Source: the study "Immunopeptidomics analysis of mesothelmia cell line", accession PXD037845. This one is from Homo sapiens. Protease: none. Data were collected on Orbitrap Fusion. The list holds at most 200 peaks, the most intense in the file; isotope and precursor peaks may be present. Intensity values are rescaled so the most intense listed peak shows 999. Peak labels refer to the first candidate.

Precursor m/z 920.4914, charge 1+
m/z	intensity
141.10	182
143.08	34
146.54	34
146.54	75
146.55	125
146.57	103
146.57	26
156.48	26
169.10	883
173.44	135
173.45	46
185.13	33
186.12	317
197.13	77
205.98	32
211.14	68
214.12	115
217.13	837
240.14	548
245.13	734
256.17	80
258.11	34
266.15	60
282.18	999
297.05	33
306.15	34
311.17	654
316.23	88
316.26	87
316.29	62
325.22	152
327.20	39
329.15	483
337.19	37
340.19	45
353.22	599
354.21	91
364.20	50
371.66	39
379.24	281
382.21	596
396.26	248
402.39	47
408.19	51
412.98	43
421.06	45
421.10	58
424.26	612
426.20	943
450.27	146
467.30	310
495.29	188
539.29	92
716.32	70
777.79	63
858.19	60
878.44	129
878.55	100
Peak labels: y2 +FY 329.15; y3 +P 426.20; y4 +L 539.29; b2 +AA 143.08; b3 +A 214.12; b4 +P 311.17; b5 +A 382.21; b6 +L 495.29; y3-H2O 408.19; b5-H2O 364.20; a3 186.12; a5 354.21; a6 467.30; internal AAP 240.14; internal PAL 282.18; internal APAL 353.22; internal PALP 379.24
Call: AAAPALPFY (confidence 99%)
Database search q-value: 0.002 | Taxon: Homo sapiens | Neutral mass: 919.484 Da